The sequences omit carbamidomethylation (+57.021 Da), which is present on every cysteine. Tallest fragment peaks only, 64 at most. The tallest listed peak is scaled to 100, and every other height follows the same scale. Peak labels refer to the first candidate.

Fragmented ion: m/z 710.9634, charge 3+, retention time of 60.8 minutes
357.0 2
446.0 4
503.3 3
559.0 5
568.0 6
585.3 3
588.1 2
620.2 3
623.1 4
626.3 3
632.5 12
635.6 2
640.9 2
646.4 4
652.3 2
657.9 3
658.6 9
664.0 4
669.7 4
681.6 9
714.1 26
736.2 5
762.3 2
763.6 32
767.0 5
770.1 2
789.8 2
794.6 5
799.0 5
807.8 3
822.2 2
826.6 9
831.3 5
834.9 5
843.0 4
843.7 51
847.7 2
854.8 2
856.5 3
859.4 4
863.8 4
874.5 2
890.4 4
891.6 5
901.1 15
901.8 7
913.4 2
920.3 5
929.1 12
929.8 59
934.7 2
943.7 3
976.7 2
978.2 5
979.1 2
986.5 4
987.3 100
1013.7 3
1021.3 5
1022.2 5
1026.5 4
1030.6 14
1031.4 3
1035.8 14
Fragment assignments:
y5 646.4
y7 890.4
y10++ 632.5
y11++ 714.1
y12++ 763.6
y13++ 843.7
y14++ 901.1
y15++ 929.8
y16++ 987.3
y16+++ 658.6
y17++ 1030.6
y17-H2O+++ or y17-NH3+++ 681.6
Best hit: ASDGDCVYEEDEDTRKLE
Certainty: 99%
Also possible: n/a
Mods: only the fixed ones
Monoisotopic mass: 2129.8695 Da
Bonds covered: 10 of 17
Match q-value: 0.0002
Protein: Probable low-specificity L-threonine aldolase (gly1, O13940)
Position in protein: 50-67
Observed mass: 2129.868 Da
Order taken from the database: E9-D11, E12-D13, T14-E18

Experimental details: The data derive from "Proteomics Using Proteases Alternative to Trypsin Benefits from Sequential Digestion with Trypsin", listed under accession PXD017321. The sample was prepared from Schizosaccharomyces pombe OY26. Acquisition: CID on LTQ Orbitrap Elite. Fragment tolerance: 0.5 m/z.